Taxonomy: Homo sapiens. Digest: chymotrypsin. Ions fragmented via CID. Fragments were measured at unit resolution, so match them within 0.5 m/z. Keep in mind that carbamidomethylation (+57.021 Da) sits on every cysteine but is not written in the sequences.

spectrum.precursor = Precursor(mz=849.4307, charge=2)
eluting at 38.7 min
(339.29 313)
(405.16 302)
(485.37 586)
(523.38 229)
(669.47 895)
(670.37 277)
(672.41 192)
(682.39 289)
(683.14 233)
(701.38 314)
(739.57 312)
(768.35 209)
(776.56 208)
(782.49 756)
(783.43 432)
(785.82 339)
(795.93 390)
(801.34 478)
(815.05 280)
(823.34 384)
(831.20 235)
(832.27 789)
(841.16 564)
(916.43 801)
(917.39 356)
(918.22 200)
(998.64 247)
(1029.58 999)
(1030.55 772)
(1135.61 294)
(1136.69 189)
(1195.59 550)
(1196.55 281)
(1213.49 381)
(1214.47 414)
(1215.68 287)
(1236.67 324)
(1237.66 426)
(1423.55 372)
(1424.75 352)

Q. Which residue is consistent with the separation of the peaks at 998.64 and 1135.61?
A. That is a gap of 136.97, so it matches histidine (H) (residue mass 137.06).

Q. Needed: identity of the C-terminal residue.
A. It is glutamine (Q).

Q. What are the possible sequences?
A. TCTVTHTDLPSPLKQ
P(correct): 99%

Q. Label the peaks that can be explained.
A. 485.37 y4 | 669.47 y6 | 670.37 y6 M+1 | 672.41 a6 | 682.39 b6-H2O | 776.56 b14²⁺ | 782.49 y7 | 783.43 y7 M+1 | 801.34 b7 | 916.43 b8 | 917.39 b8 M+1 | 998.64 y9 | 1029.58 b9 | 1030.55 b9 M+1 | 1135.61 y10 | 1136.69 y10 M+1 | 1195.59 b11-H2O | 1196.55 b11-H2O M+1 | 1213.49 b11 | 1236.67 y11 | 1423.55 b13